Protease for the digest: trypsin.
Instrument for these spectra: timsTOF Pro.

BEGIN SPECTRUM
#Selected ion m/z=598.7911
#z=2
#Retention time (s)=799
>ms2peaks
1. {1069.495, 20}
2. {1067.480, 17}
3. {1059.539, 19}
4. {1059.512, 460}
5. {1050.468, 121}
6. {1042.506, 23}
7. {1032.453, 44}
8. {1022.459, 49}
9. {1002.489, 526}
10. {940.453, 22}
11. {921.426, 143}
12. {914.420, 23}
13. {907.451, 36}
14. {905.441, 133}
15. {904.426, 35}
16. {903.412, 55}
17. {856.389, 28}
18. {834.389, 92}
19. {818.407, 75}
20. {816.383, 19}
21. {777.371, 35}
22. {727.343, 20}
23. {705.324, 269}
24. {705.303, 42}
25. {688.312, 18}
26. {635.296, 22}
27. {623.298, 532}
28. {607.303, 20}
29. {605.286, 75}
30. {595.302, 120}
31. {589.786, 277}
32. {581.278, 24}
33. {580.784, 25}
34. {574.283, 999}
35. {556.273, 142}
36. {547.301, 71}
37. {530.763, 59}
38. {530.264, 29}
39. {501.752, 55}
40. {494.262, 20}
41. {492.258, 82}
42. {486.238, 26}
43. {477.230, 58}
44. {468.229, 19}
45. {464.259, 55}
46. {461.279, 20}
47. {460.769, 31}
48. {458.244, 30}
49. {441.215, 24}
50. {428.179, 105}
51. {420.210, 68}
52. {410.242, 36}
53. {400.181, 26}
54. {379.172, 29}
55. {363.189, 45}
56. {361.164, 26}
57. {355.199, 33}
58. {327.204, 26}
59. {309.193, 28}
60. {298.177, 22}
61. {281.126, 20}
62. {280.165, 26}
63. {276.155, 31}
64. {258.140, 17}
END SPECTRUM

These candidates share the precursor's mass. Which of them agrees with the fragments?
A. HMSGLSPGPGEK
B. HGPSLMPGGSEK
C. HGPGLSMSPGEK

B fits best. Compare the matched b and y ions: 5 for A, 19 for B and 8 for C.

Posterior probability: 99%
Labelled peaks: [(276.155, "y2"), (363.189, "y3"), (420.210, "y4"), (477.230, "y5"), (574.283, "y6"), (705.324, "y7"), (818.407, "y8"), (905.441, "y9"), (1002.489, "y10"), (501.752, "y10(2+)"), (1059.512, "y11"), (530.264, "y11(2+)"), (379.172, "b4"), (492.258, "b5"), (623.298, "b6"), (777.371, "b8"), (834.389, "b9"), (921.426, "b10"), (1050.468, "b11"), (556.273, "y6-H2O"), (361.164, "b4-H2O"), (605.286, "b6-H2O"), (816.383, "b9-H2O"), (903.412, "b10-H2O"), (1032.453, "b11-H2O"), (464.259, "a5"), (595.302, "a6"), (589.786, "precursor-H2O(2+)"), (280.165, "internal-PSL-H2O"), (298.177, "internal-PSL"), (355.199, "internal-GPSL"), (428.179, "internal-PGGSE")]